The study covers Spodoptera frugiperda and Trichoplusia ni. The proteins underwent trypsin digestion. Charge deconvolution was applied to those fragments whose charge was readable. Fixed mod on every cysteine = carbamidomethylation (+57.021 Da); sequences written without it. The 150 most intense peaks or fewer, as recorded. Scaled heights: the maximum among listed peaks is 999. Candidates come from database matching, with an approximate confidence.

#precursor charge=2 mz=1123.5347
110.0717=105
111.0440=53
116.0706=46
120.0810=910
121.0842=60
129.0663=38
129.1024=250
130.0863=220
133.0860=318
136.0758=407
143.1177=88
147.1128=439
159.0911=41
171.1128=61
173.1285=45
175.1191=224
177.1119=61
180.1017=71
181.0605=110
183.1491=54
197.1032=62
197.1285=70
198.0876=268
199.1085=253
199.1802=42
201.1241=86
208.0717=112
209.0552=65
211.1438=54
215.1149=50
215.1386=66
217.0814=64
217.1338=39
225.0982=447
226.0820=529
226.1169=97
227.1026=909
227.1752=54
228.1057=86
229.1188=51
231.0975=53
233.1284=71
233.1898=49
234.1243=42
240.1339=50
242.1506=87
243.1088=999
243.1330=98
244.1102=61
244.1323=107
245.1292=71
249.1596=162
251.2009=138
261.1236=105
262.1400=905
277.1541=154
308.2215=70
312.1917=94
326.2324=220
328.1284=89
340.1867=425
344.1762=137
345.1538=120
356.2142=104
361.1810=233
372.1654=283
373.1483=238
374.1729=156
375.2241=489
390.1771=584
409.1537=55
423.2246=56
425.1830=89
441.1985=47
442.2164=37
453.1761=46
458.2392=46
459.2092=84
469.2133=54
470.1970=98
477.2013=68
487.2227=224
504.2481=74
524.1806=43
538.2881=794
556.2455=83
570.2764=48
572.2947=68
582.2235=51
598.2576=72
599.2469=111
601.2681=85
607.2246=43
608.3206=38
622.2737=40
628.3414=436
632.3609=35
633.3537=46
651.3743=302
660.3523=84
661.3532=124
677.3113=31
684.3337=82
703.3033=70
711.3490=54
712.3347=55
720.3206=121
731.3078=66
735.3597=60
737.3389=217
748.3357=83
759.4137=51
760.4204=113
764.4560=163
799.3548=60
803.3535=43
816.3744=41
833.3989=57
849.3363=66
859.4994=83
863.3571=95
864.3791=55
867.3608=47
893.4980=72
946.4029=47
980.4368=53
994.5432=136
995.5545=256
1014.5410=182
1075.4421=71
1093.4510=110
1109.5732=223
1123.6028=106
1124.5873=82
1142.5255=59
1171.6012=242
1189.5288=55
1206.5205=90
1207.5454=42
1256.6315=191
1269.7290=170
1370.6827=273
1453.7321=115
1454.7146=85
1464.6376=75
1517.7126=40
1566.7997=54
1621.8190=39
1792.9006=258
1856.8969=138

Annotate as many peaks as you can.
y1 +K = 147.1128, y2 +D = 262.1400, y3 +I = 375.2241, y4 +Y = 538.2881, y5 +L = 651.3743, y6 +L = 764.4560, y7 +E = 893.4980, y8 +T = 994.5432, y9 +D = 1109.5732, y10 +F = 1256.6315, y11 +N = 1370.6827, y12 +M(+15.99) = 1517.7126, y15 +PEL = 1856.8969, b2 +QN = 243.1088, b3 +F = 390.1771, y1-H2O = 129.1024, y1-NH3 = 130.0863, y2-H2O = 244.1323, y13-CH4SO = 1566.7997, y15-CH4SO = 1792.9006, b2-H2O = 225.0982, b2-NH3 = 226.0820, b3-H2O = 372.1654, b3-NH3 = 373.1483, b5-H2O = 598.2576, b5-NH3 = 599.2469, b6-H2O = 711.3490, b6-NH3 = 712.3347, a2 = 215.1149, internal PE-CO = 199.1085, internal LL-CO = 199.1802, internal ID-CO = 201.1241, internal EL-CO = 215.1386, internal DT = 217.0814, internal FP-CO = 217.1338, internal PE = 227.1026, internal LL = 227.1752, internal ID = 229.1188, internal TE = 231.0975, internal EL = 243.1330, internal FP = 245.1292, internal LY-CO = 249.1596, internal LY = 277.1541, internal PEL = 340.1867, internal FPE = 374.1729, internal M(+15.99)NF = 409.1537, internal DTEL = 459.2092, internal PELM(+15.99) = 487.2227, internal M(+15.99)NFD = 524.1806, internal PELM(+15.99)N = 601.2681, internal PELM(+15.99)NF = 748.3357, imm F = 120.0810, imm Y = 136.0758, imm F iso1 = 121.0842, internal PE iso1 = 228.1057, b2 iso1 = 244.1102

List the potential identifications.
{"QNFPELM(+15.99)NFDTELLYIDK": "99%"}

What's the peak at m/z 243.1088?
Peak m/z 243.1088 -> b2: the first 2 residues (QN), charge 1+.

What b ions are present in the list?
b2 and b3.

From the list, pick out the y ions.
y1, y2, y3, y4, y5, y6, y7, y8, y9, y10, y11, y12 and y15.

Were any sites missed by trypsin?
Missed cleavages: none.